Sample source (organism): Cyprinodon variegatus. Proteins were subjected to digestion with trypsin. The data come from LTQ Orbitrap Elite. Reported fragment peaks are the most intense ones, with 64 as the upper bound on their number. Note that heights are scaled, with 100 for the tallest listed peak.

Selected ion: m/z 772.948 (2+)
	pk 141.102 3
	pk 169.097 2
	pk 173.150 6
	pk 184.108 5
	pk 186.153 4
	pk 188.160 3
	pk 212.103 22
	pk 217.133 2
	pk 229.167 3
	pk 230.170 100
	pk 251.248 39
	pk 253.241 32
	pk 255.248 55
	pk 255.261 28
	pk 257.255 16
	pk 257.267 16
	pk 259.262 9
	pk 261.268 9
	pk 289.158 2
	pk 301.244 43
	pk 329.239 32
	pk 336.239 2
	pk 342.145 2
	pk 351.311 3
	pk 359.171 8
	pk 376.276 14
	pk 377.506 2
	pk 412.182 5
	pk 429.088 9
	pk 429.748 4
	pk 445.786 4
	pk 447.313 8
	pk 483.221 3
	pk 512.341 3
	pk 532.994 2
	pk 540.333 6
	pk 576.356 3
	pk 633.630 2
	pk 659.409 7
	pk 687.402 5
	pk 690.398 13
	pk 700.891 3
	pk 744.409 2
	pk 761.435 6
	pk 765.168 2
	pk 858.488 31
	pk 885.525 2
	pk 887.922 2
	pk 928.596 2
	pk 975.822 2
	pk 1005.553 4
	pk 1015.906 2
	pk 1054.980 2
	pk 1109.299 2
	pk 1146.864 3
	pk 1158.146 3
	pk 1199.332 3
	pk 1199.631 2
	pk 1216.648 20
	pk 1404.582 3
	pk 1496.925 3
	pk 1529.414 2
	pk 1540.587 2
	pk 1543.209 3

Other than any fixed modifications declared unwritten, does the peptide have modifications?
Yes. Modification(s): a TMT 6/10/11-plex tag on the N-terminus and a TMT 6/10/11-plex tag on K10.

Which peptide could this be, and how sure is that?
(tmt)-VPNFPANEAK(tmt)
Match confidence: secure, 99%
Other contenders: none

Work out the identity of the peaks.
376.276: y_1+ | 447.313: y_2+ | 576.356: y_3+ | 690.398: y_4+ | 761.435: y_5+ | 858.488: y_6+ | 429.748: y_6++ | 1005.553: y_7+ | 1216.648: y_9+ | 329.239: b_1+ | 540.333: b_3+ | 687.402: b_4+ | 744.409: y_5-NH3+ | 1199.631: y_9-NH3+ | 301.244: a_1+ | 512.341: a_3+ | 659.409: a_4+ | 359.171: internal-PNF | 412.182: internal-PANE | 483.221: internal-PANEA | 230.170: cleaved tag

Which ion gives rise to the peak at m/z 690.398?
The identity of the m/z 690.398 peak is y_4+: the last 4 residues (NEAK), charge 1+.